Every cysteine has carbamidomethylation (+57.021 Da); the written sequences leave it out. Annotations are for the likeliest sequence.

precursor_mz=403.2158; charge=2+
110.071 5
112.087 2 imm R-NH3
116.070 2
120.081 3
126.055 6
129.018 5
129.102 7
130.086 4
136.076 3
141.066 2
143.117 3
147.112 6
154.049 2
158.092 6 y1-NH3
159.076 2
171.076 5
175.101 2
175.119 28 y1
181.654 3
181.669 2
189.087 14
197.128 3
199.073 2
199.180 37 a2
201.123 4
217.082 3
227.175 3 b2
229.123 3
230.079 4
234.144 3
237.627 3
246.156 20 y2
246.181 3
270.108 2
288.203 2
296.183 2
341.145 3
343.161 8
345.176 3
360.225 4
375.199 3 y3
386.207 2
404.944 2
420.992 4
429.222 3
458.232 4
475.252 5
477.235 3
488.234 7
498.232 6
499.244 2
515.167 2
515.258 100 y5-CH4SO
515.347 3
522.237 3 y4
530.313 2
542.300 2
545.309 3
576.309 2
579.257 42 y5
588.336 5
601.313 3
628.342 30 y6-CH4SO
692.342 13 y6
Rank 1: IIGM[Oxidation]EAR (confidence 0.99)
Chemical formula: C33H60N10O11S
Calculated monoisotopic mass: 804.4164 Da
Backbone bonds with an ion: 6 of 6
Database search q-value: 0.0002
Species: Mycobacterium tuberculosis
Neutral mass: 804.417 Da
Stretches of unproven order: none

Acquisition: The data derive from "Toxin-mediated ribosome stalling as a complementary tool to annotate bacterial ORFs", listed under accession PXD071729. Species sampled: Mycobacterium tuberculosis H37Rv. Enzymatic digestion was performed using trypsin. Mass spectrometer used: Orbitrap Eclipse.